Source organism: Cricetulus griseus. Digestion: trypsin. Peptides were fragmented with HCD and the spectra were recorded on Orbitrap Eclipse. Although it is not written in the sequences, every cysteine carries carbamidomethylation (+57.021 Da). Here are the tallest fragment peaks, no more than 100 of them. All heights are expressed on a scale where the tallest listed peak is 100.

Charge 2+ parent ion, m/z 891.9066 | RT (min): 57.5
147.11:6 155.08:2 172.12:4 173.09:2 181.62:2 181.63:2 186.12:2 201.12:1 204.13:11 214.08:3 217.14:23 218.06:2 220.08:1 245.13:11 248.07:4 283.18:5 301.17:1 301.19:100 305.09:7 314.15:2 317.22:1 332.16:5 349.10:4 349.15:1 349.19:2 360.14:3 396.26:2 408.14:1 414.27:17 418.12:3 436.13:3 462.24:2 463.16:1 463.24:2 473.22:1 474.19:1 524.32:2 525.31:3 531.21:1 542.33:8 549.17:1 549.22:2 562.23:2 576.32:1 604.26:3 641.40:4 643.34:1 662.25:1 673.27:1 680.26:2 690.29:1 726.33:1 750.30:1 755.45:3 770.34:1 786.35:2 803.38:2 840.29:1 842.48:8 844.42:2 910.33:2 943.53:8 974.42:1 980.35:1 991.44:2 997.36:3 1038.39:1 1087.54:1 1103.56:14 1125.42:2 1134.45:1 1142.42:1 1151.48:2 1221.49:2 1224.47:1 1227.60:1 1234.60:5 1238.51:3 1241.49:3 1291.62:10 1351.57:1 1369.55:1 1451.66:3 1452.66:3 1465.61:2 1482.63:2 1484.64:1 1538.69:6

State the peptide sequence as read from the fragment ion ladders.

At charge 2+, a precursor m/z of 891.9066 gives a neutral mass of 1781.799 Da.

Start at 19.018 (water plus a proton) and follow the y series from the C-terminus:
y1 147.11: +128.09 = K
y2 204.13: +57.02 = G
y3 301.19: +97.06 = P
y4 414.27: +113.08 = L/I
y5 542.33: +128.06 = Q
y6 641.40: +99.07 = V
y7 755.45: +114.05 = N
y8 842.48: +87.03 = S
y9 943.53: +101.05 = T
y10 1103.56: +160.03 = C(+57.02)
y11 1234.60: +131.04 = M
y12 1291.62: +57.02 = G
y13 1451.66: +160.04 = C(+57.02)
y14 1538.69: +87.03 = S
Interval from the last y ion to the full peptide (MH+): 244.12 = tentatively F + P, or L/I + M, order unknown

Reading the b ions from the N-terminus, with a proton (1.007) as the start:
b2 245.13: +244.12 = tentatively F + P, or L/I + M, order unknown
b3 332.16: +87.03 = S
b5 549.22: +217.06 = tentatively C(+57.02) + G, order unknown
b6 680.26: +131.04 = M
b7 840.29: +160.03 = C(+57.02)
b? 1142.42: +302.13 = a gap, not read here
b? 1241.49: +99.07 = V
b? 1369.55: +128.06 = Q
b? 1482.63: +113.08 = L/I
Last b ion to whole peptide (MH+, less water): 282.17 = a gap, not read here

Result: <gap 244.12>SCGMCTSNVQLPGK, incomplete where a mass is shown. L = Leu or Ile.

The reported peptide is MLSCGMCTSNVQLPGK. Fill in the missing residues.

ML weighs 244.125, for the gap of 244.12.
The peptide's calculated mass is 1781.793 Da.

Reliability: 99%
Peak identities:
147.11  y1
204.13  y2
301.19  y3
414.27  y4
542.33  y5
641.40  y6
755.45  y7
842.48  y8
943.53  y9
1103.56  y10
1234.60  y11
1291.62  y12
1451.66  y13
726.33  y13^2
1538.69  y14
245.13  b2
332.16  b3
549.22  b5
680.26  b6
840.29  b7
1142.42  b10
1241.49  b11
1369.55  b12
1482.63  b13
186.12  y2-H2O
283.18  y3-H2O
396.26  y4-H2O
525.31  y5-NH3
314.15  b3-H2O
474.19  b4-H2O
531.21  b5-H2O
662.25  b6-H2O
1465.61  b13-NH3
217.14  a2
155.08  int. PG
201.12  int. LS
218.06  int. CG
220.08  int. SC-CO
248.07  int. SC
305.09  int. SCG
349.10  int. CGM
436.13  int. SCGM
463.16  int. CTSN
1452.66  y13 isotope